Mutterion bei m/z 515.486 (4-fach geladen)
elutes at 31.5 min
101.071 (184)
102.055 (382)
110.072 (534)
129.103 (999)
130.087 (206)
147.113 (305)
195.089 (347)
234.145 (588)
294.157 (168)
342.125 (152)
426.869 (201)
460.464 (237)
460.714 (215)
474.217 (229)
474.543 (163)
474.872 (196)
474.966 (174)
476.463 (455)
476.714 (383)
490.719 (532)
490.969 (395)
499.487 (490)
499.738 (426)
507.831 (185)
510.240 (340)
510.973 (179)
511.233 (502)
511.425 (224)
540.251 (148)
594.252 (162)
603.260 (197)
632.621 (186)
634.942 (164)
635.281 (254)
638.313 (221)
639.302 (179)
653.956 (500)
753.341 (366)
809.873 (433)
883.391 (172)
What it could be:
1. VGHM[Oxidation]PSTKEEGHDFQESK - 98%
Formula: C86H131N25O32S; Bond coverage: 10 of 17; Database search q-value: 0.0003; Precursor neutral mass: 2057.915 Da; Termini: one end was not made by the enzyme; Order not fixed by the main ion series: P5-K8, G11-H12, F14-E16
Fragment ions: 129.10 is a2; 234.15 is y2; 110.07 is imm(H); 490.72 is y17(4+); 511.23 is prec-17(4+); 653.96 is y17(3+); 499.49 is prec-64(4+); 476.46 is y16(4+); 809.87 is y14(2+); 499.74 is prec-64(4+) 13C; 490.97 is y17(4+) 13C; 476.71 is y16(4+) 13C; 102.06 is imm(E); 753.34 is y6; 195.09 is internal GH; 147.11 is y1; 474.22 is y8(2+); 638.31 is y5; 130.09 is y1-17; 603.26 is y10(2+); 101.07 is imm(Q); 883.39 is y15(2+); 294.16 is b3; 474.54 is b13(3+); 594.25 is y10-18(2+); 342.13 is internal GHM[Oxidation]; 540.25 is y14(3+)

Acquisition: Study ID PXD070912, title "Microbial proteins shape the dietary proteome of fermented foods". Sample conditions: material: tempeh; extract: SDS lysate, S-Trap tryptic peptides. Digest: trypsin. Instrument: Orbitrap Exploris 480 (fragmentation by HCD).